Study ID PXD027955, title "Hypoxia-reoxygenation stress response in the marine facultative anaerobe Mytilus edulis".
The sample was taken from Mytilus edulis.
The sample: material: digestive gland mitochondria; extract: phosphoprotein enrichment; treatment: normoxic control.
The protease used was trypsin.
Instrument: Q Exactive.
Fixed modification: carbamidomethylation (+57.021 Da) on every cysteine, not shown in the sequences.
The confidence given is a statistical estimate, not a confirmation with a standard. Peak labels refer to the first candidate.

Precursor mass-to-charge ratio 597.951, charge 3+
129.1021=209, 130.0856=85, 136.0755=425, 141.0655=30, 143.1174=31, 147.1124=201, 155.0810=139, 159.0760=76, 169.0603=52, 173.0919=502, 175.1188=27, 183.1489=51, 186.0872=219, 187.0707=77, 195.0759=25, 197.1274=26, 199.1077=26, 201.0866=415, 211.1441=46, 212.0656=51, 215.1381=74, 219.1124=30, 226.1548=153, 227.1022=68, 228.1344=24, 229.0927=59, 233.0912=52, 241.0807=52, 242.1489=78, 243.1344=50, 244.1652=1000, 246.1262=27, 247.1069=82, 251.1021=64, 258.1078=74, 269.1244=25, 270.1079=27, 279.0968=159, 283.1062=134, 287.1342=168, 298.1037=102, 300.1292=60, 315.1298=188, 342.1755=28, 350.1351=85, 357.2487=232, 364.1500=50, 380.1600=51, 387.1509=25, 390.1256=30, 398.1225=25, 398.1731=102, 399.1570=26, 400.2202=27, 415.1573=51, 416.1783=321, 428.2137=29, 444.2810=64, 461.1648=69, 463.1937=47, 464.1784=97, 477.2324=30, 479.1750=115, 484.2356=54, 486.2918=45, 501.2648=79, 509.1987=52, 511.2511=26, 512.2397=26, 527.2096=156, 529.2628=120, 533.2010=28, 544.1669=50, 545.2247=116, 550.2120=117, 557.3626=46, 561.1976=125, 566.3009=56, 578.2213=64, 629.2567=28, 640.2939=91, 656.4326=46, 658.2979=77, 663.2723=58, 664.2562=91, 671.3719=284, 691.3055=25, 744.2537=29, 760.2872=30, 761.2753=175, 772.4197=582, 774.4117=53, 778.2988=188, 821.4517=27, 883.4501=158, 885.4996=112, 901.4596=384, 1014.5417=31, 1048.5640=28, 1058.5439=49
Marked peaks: 129.1021 (y1-H2O), 130.0856 (y1-NH3), 136.0755 (Y immonium), 141.0655 (int TG-H2O), 147.1124 (y1), 159.0760 (int TG), 173.0919 (a2), 183.1489 (int IP-CO), 186.0872 (int AN), 187.0707 (int DA), 201.0866 (b2), 211.1441 (int IP), 215.1381 (int LE-CO), 226.1548 (y2-H2O), 228.1344 (int NL), 229.0927 (int NN), 243.1344 (int LE), 244.1652 (y2), 251.1021 (int YD-CO), 258.1078 (int QE), 269.1244 (int TGQ-H2O), 279.0968 (int YD), 287.1342 (int TGQ), 300.1292 (int ANN), 315.1298 (int GQE), 342.1755 (int NNL), 350.1351 (int YDA), 357.2487 (y3), 364.1500 (b3), 415.1573 (int DANN), 416.1783 (int ETGQ), 428.2137 (int GQEI), 461.1648 (b4-H2O), 464.1784 (int YDAN), 479.1750 (b4), 486.2918 (y4), 550.2120 (b5), 664.2562 (b6), 671.3719 (y6), 760.2872 (b7-H2O), 761.2753 (b7-NH3), 772.4197 (y7), 778.2988 (b7), 883.4501 (y8-H2O), 901.4596 (y8), 1014.5417 (y9)
Possible peptides:
- AEYDANNLETGQEIPK: near certain, 99%
Formula: C76H118N20O30
Monoisotopic mass: 1790.8323 Da
Share of listed intensity explained: 71%
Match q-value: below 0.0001
Protein: DUOX (MEDL_49121, A0A8S3TS27)
Location: 848-863
Neutral mass: 1790.831 Da
Order not fixed by the main ion series: A1-E2, G11-Q12